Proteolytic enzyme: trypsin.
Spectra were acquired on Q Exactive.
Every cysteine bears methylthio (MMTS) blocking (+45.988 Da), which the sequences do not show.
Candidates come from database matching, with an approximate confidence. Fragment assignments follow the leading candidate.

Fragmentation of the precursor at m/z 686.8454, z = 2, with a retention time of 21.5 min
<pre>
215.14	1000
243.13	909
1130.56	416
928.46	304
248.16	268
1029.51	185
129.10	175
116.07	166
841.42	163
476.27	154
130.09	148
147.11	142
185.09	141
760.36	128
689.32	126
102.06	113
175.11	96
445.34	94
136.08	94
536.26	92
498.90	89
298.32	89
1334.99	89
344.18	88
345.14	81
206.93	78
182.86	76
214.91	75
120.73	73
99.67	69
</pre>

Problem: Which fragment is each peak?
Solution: 147.11 = y1 +K, 248.16 = y2 +T, 476.27 = y4 +EV, 841.42 = y7 +TTY, 928.46 = y8 +S, 1029.51 = y9 +T, 1130.56 = y10 +T, 243.13 = b2 +IE, 344.18 = b3 +T, 129.10 = y1-H2O, 130.09 = y1-NH3, 215.14 = a2, 102.06 = Imm-E, 136.08 = Imm-Y

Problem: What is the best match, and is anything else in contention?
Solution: IETTSTTYEVTK - near certain, 99%